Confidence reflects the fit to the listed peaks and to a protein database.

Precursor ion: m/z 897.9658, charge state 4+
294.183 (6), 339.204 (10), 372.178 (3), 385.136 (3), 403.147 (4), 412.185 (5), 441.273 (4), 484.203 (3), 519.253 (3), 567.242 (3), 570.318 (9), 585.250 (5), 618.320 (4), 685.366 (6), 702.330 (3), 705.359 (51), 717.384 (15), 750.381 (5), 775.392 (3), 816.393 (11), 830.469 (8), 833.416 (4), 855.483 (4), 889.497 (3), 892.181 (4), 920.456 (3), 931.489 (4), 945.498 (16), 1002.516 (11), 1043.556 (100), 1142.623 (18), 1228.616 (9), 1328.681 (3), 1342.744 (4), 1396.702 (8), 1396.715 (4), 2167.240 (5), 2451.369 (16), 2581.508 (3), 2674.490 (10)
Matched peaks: 294.18 -> y2, 705.36 -> y6, 833.42 -> y7, 1043.56 -> y9, 1142.62 -> y10, 1342.74 -> y12, 441.27 -> b4, 570.32 -> b5, 717.38 -> b6, 830.47 -> b7, 945.50 -> b8, 1002.52 -> b9, 1228.62 -> b11, 519.25 -> y4-H2O, 816.39 -> y7-NH3, 1396.70 -> b13-H2O, 339.20 -> int PLQ, 372.18 -> int IEE, 403.15 -> int TDGE, 412.19 -> int PAQD
First choice: VVIEEFLDGPEVSLFAVTDGETVVPLQPAQDFK - fairly confident
PTMs: none | Monoisotopic mass: 3587.8287 Da | Explained intensity: 76% | Bonds covered: 13 of 32 | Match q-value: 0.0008 | Organism: Streptomyces rimosus | Measured neutral mass: 3587.834 Da | Order not fixed by the main ion series: V1-E4, P10-E11, V12-E21, T22-V23, P25-L26, P28-D31, F32-K33

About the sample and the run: The sample derives from Streptomyces rimosus subsp. rimosus. Sample details: material: cells. Cleaved with trypsin. The experiment used Q Exactive HF as its mass spectrometer. The peak lists were processed by MaxQuant, which moves fragments of known charge to their 1+ m/z.